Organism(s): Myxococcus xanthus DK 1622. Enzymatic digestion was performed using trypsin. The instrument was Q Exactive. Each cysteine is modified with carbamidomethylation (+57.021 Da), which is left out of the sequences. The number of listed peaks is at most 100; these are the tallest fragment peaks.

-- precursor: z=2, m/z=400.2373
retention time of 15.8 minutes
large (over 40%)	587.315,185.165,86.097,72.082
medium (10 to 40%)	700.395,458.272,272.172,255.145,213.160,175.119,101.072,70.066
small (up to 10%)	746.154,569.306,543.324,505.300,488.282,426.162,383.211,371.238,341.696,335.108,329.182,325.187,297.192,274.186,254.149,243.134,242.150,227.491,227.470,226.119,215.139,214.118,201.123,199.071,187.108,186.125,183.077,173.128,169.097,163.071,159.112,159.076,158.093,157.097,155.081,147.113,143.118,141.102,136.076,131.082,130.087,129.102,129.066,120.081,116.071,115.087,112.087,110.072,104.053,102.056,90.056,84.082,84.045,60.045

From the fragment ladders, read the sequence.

The precursor sits at m/z 400.2373 with charge 2+, so the neutral mass is 798.460 Da.

y fragments, read from the C-terminus, starting with one water and one proton (19.018):
y1 175.119: +156.101 = R
y2 272.172: +97.053 = P
y3 371.238: +99.066 = V
y4 458.272: +87.034 = S
y5 587.315: +129.043 = E
y6 700.395: +113.080 = L/I
Mass difference, last y ion to MH+: 99.07 = V

Calculated mass 798.460 Da; matched peptide VLESVPR. The mass differences alone cannot distinguish L from I.

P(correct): 0.99
Fragment matches:
175.119  y1
272.172  y2
371.238  y3
458.272  y4
587.315  y5
700.395  y6
213.160  b2
158.093  y1-NH3
255.145  y2-NH3
569.306  y5-H2O
341.696  y6-H2O²⁺
185.165  a2
159.112  internal SV-CO
169.097  internal SV-H2O
187.108  internal SV
215.139  internal LE-CO
243.134  internal LE
60.045  imm. S
70.066  imm. P
72.082  imm. V
84.045  imm. E-H2O
86.097  imm. L/I
102.056  imm. E
112.087  imm. R-NH3